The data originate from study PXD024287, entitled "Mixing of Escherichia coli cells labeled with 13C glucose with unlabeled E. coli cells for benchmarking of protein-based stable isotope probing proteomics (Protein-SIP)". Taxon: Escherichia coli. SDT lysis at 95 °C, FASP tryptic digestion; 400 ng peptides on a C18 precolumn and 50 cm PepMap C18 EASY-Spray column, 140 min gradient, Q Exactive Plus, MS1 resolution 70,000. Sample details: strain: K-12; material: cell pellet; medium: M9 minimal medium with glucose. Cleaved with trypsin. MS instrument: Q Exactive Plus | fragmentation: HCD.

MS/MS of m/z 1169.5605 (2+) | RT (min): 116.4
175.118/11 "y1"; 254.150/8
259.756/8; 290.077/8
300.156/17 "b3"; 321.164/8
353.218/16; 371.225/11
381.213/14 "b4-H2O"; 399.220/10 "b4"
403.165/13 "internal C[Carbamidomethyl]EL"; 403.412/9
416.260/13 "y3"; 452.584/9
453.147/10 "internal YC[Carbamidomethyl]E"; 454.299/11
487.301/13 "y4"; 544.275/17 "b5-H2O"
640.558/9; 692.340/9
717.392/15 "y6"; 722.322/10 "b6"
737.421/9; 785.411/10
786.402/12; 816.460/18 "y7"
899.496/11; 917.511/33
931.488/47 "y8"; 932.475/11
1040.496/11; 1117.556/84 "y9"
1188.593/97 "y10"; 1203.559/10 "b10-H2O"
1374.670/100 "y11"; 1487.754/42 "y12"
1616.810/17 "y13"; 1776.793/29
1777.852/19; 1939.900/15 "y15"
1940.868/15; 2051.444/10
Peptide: ELGVYC[Carbamidomethyl]ELWAWDVTEAQIR
Probability: 99%
Could also be: none found
Mods: carbamidomethylation on C6; Explained intensity: 67%; Bonds covered: 13 of 18; Protein match: GMP synthase [glutamine-hydrolyzing] (guaA, P64295); Location: 29-47; Organism: Escherichia coli; Precursor neutral mass: 2337.106 Da; Residues the ladder does not order: E1-G3, Y5-C6, T14-E15, Q17-I18